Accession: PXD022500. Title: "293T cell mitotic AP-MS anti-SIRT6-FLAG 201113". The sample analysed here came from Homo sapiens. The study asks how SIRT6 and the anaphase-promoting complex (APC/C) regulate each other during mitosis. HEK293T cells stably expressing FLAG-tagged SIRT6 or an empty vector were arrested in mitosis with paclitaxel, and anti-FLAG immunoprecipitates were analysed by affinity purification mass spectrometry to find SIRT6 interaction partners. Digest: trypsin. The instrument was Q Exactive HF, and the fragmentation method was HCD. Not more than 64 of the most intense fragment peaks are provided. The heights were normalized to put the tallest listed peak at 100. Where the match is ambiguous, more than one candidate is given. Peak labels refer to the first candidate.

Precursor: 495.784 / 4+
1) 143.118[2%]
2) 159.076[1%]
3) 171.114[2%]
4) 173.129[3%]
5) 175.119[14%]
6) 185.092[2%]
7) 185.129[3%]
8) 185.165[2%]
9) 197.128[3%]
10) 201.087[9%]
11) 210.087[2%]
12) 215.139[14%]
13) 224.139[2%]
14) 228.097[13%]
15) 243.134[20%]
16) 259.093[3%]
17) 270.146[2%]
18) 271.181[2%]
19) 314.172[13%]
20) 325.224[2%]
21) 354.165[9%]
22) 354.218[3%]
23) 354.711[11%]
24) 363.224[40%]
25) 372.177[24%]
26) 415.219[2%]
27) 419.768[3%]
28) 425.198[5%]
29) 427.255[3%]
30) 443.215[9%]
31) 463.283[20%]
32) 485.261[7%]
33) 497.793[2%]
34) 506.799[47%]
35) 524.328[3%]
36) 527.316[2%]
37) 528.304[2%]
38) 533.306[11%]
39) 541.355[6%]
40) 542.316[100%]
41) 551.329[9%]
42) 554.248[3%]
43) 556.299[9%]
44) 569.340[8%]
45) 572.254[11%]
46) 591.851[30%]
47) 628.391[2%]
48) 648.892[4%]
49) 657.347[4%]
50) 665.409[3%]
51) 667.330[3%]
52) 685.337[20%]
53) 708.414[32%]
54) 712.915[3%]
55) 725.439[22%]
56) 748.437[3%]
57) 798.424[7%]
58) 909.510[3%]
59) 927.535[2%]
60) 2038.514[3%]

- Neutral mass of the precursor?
  1979.107 Da [(m/z − 1.00728) × 4].

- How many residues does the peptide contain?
  18 residues.

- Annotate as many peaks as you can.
  175.12 is y1+ +R, 541.36 is y4+ +PLR, 271.18 is y4++, 628.39 is y5+ +S, 725.44 is y6+ +P, 363.22 is y6++, 419.77 is y7++ +L, 463.28 is y8++ +S, 506.80 is y9++ +S, 542.32 is y10++ +A, 591.85 is y11++ +V, 712.92 is y13++ +EL, 748.44 is y14++ +A, 243.13 is b2+ +LE, 372.18 is b3+ +E, 485.26 is b4+ +I, 556.30 is b5+ +A, 685.34 is b6+ +E, 798.42 is b7+ +L, 524.33 is y4-NH3+, 708.41 is y6-NH3+, 354.22 is y6-H2O++, 354.71 is y6-NH3++, 497.79 is y9-H2O++, 533.31 is y10-H2O++, 354.17 is b3-H2O+, 667.33 is b6-H2O+, 215.14 is a2+, 528.30 is a5+, 657.35 is a6+, 143.12 is internal-VA-CO, 159.08 is internal-AS, 171.11 is internal-VA, 185.09 is internal-PS, 185.13 is internal-IA, 201.09 is internal-AE, 259.09 is internal-EE, 314.17 is internal-EIA, 427.26 is internal-IAEL, 443.22 is internal-EEIA, 551.33 is internal-PSPLR

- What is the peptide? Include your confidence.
  - LEEIAELVASSLPSPLRR (99%)